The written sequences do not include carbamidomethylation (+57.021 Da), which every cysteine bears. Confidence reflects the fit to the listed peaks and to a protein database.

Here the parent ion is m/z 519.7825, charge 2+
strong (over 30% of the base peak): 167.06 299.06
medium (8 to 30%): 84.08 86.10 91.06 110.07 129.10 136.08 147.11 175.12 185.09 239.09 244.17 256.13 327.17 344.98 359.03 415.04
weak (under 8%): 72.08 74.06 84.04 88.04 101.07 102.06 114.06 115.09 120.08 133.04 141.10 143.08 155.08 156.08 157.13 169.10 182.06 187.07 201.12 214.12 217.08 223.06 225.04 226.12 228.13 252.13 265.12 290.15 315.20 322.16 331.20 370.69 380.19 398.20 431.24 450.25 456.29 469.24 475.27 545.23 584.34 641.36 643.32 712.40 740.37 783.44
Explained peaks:
147.11 y1 +K
244.17 y2 +P
315.20 y3 +A
584.34 y6 +PAT
641.36 y7 +G
712.40 y8 +A
783.44 y9 +A
114.06 b1 +[+42.0106]-A
185.09 b2 +A
256.13 b3 +A
327.17 b4 +A
398.20 b5 +A
129.10 y1-H2O
380.19 b5-H2O
228.13 a3
214.12 internal AAA
226.12 internal AGP
74.06 imm. T
84.08 imm. K-NH3
Peptide matches:
* [+42.0106]-AAAAAGPATAPK 0.99
Modified residues: acetylation on the N-terminus
Precursor error: -0.1 ppm
Explained intensity: 28%
Bond coverage: 9 of 11
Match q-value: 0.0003
Order not shown by the fragments: P7-T9

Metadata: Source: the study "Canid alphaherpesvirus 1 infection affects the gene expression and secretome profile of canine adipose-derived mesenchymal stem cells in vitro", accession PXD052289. Source organism: Canis lupus familiaris. Proteins were cut into peptides with trypsin. Mass spectrometer used: Q Exactive Plus.